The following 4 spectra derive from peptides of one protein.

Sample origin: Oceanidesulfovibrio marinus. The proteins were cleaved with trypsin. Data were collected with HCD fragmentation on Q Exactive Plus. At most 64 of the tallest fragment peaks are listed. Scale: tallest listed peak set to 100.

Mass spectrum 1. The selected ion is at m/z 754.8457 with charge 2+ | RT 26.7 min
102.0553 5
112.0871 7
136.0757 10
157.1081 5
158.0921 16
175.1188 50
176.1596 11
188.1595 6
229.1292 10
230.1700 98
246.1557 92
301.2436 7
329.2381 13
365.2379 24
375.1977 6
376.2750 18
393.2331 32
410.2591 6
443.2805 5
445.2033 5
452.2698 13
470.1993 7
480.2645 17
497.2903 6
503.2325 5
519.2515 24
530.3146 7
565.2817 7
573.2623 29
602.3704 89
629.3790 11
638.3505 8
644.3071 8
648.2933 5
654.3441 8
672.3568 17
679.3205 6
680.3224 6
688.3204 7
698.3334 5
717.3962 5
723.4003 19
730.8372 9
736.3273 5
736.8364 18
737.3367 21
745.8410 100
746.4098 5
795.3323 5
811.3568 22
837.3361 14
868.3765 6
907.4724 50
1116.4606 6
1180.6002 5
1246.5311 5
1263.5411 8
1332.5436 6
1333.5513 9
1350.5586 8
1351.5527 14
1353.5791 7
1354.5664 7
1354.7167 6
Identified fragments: 102.0553 is imm. E; 112.0871 is imm. R-NH3; 136.0757 is imm. Y; 157.1081 is y1-H2O; 158.0921 is y1-NH3; 175.1188 is y1; 229.1292 is y2-NH3; 230.1700 is cleaved tag; 246.1557 is y2; 365.2379 is a1; 375.1977 is y3; 393.2331 is b1; 445.2033 is y4-NH3; 452.2698 is a2; 480.2645 is b2; 519.2515 is y5; 648.2933 is y6; 680.3224 is b3-H2O; 698.3334 is b3; 745.8410 is p-H2O^2; 811.3568 is y7; 1116.4606 is y9; 1263.5411 is b8
Interpretation: [+229.1629]-YSW[+31.9898]YEGSEAR (90%)

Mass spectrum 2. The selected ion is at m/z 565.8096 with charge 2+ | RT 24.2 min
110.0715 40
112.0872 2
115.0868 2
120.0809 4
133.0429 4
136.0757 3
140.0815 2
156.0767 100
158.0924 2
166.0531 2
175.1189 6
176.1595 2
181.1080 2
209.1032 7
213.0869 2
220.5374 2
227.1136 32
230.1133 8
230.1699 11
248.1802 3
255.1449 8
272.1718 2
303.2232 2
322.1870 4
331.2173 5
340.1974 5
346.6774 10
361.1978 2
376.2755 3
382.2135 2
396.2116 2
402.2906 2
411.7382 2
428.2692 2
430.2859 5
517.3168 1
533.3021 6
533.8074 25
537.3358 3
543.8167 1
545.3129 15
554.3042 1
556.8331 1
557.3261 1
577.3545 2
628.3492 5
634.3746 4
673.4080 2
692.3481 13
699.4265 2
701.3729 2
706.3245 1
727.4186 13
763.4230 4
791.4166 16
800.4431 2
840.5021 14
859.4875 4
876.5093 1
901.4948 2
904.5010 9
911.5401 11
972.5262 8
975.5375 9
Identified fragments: 110.0715 is imm. H; 156.0767 is y1; 209.1032 is y2-H2O; 227.1136 is y2; 230.1699 is cleaved tag; 303.2232 is a1; 322.1870 is y3-H2O; 331.2173 is b1; 340.1974 is y3; 402.2906 is a2; 430.2859 is b2; 517.3168 is a3; 533.8074 is p-CH4SO^2; 545.3129 is b3; 628.3492 is b4-CH4SO; 692.3481 is b4; 727.4186 is b5-CH4SO; 763.4230 is a5; 791.4166 is b5; 840.5021 is b6-CH4SO; 876.5093 is a6; 904.5010 is b6; 911.5401 is b7-CH4SO; 975.5375 is b7
Interpretation: [+229.1629]-TVDM[+15.9949]VLAH (99%)

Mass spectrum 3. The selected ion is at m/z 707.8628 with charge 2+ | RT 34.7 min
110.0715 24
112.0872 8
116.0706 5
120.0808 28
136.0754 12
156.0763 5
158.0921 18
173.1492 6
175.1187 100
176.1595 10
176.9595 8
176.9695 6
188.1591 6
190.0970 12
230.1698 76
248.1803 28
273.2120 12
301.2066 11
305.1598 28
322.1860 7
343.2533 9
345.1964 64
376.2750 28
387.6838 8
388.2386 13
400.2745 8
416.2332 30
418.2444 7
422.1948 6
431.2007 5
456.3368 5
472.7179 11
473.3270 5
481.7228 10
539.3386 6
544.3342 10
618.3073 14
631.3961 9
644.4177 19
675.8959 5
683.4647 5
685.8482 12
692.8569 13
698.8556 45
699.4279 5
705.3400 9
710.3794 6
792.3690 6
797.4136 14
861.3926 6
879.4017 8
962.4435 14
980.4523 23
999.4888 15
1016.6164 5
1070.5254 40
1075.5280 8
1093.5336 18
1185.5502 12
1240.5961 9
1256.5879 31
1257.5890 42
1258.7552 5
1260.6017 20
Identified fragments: 112.0872 is imm. R-NH3; 120.0808 is imm. F; 158.0921 is y1-NH3; 175.1187 is y1; 230.1698 is cleaved tag; 305.1598 is y2-NH3; 322.1860 is y2; 345.1964 is b1; 388.2386 is a2; 416.2332 is b2; 418.2444 is y3-NH3; 618.3073 is b3; 698.8556 is p-H2O^2; 705.3400 is b4; 710.3794 is y6; 792.3690 is b5; 797.4136 is y7; 861.3926 is b6-H2O; 879.4017 is b6; 962.4435 is b7-H2O; 980.4523 is b7; 999.4888 is y8; 1070.5254 is y9; 1075.5280 is b8-H2O; 1093.5336 is b8; 1240.5961 is b9
Interpretation: [+229.1629]-DAW[+15.9949]SSSTLFR (90%)

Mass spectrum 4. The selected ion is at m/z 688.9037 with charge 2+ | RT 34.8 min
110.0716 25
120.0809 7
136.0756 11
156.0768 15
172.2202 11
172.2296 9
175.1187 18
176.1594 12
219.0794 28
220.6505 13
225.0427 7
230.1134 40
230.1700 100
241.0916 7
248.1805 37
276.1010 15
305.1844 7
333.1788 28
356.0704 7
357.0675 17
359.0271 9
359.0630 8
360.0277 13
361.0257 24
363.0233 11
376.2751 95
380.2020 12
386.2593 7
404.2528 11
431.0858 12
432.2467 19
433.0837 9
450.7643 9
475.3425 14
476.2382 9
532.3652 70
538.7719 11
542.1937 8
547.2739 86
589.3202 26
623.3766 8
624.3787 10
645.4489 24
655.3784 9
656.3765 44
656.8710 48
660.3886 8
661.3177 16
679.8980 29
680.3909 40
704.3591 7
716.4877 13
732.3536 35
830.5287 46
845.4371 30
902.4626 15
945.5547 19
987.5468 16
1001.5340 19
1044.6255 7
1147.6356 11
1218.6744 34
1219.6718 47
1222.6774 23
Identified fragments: 230.1700 is cleaved tag; 305.1844 is a1; 333.1788 is b1; 376.2751 is y1; 404.2528 is a2; 432.2467 is b2; 475.3425 is y2; 532.3652 is y3; 547.2739 is b3; 645.4489 is y4; 661.3177 is b4; 679.8980 is p-H2O^2; 680.3909 is p-NH3^2; 704.3591 is a5; 716.4877 is y5; 732.3536 is b5; 830.5287 is y6; 845.4371 is b6; 902.4626 is b7; 945.5547 is y7; 1001.5340 is b8; 1044.6255 is y8
Interpretation: [+229.1629]-CVDNAIGVK[+229.1629] (99%)

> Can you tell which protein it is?
Periplasmic [NiFe] hydrogenase large subunit (DQK91_07035, A0A6P1ZIP9).

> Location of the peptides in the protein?
DAWSSSTLFR (37-46), CVDNAIGVK (82-90), YSWYEGSEAR (328-337), TVDMVLAH (392-399).

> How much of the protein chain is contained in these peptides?
They cover 37 of 554 residues (7%).